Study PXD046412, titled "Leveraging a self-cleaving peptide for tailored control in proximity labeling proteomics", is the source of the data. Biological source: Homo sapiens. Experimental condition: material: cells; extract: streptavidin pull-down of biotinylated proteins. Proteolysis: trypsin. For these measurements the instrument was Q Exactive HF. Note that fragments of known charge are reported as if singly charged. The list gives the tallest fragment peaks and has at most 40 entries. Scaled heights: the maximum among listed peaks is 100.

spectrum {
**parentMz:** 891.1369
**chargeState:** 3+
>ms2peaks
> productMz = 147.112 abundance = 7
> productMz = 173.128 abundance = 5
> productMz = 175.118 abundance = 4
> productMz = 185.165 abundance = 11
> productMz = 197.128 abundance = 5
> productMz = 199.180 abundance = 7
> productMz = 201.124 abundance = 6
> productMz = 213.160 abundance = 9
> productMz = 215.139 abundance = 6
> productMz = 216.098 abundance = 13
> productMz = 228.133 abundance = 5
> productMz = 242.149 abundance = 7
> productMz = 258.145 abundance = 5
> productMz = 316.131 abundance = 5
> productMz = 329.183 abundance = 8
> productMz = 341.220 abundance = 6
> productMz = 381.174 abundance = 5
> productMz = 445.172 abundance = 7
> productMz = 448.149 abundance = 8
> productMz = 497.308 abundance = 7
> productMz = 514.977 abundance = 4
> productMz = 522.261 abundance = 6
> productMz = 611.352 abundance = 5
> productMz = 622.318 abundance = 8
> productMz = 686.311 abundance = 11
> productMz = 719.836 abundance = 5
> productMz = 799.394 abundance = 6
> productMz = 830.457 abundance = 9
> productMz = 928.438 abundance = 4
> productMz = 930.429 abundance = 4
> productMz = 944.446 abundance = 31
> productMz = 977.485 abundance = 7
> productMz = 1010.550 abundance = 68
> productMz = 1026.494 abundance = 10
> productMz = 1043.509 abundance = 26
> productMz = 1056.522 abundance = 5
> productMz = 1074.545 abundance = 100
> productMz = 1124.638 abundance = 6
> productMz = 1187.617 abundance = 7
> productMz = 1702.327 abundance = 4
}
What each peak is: 147.11 y1 +K; 830.46 y7; 977.49 y8 +M[Oxidation]; 1074.55 y9 +P; 1187.62 y10 +L; 213.16 b2 +VL; 341.22 b3 +Q; 497.31 b5 +GV; 611.35 b6 +N; 944.45 b9 +GEM[Oxidation]; 1043.51 b10 +V; 258.15 y2-18; 1010.55 y9-64; 1056.52 y9-18; 1026.49 b10-17; 185.17 a2; 173.13 int. LS-28; 201.12 int. LS; 216.10 int. SQ; 242.15 int. LQ; 316.13 int. PM[Oxidation]A; 329.18 int. LSQ; 445.17 int. PM[Oxidation]AE; 448.15 int. NGEM[Oxidation]; 686.31 int. PM[Oxidation]AEQL
Leading candidate: VLQGVNGEM[Oxidation]VLSQLLPM[Oxidation]AEQLLEK [very likely]
Modified residues: oxidation on M9 and oxidation on M17; Precursor mass error: -3.1 ppm; Matched intensity: 83%; Cleavages seen: 11 of 23; Species: Homo sapiens; Measured neutral mass: 2670.389 Da